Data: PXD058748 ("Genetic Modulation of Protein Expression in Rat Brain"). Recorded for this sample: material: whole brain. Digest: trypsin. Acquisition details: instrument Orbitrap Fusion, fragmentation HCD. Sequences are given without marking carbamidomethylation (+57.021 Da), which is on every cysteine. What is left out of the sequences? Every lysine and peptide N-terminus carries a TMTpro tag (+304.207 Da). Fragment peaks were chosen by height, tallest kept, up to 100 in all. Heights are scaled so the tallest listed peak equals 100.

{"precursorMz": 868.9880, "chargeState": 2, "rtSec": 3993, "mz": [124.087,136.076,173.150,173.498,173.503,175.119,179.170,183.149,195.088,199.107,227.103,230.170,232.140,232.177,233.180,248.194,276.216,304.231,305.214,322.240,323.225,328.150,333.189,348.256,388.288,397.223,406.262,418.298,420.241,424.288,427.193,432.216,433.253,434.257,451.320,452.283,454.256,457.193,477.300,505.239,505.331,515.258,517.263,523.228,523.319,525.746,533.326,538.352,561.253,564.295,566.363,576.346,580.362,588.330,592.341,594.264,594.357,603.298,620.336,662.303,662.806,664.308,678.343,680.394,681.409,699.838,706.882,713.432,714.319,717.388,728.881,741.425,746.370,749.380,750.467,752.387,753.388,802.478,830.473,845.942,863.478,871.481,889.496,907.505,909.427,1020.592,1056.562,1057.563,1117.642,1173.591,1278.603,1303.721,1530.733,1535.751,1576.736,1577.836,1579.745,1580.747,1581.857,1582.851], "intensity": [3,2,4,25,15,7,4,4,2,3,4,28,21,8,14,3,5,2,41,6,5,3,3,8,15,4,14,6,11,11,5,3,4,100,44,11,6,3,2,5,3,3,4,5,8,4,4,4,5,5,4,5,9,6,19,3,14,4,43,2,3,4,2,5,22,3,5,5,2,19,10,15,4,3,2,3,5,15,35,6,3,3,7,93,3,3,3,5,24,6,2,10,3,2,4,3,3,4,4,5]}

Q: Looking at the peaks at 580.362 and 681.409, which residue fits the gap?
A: Between the peaks lies a gap of 101.047, matching threonine (T), for which the residue mass is 101.048.

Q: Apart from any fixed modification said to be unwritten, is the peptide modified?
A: No.

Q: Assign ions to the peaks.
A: 451.320 y1; 580.362 y2; 681.409 y3; 907.505 y5; 454.256 y5²⁺; 1020.592 y6; 1117.642 y7; 1303.721 y8; 434.257 b1; 620.336 b2; 717.388 b3; 830.473 b4; 1056.562 b6; 889.496 y5-H2O; 406.262 a1; 592.341 a2; 802.478 a4; 199.107 internal PE-CO; 227.103 internal PE; 328.150 internal PET; 397.223 internal WPI; 457.193 internal PETE; 305.214 intact tag

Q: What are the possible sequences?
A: EWPIPETEK
Confidence: near certain
Runners-up: none found

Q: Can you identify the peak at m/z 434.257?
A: The peak at m/z 434.257 is the ion b1, which here means the first residue (E), charge 1+.

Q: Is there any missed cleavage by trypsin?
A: Zero missed sites.

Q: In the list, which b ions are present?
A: b1, b2, b3, b4 and b6.

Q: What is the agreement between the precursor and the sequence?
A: Error in ppm: -1.6 (calculated m/z 868.9894).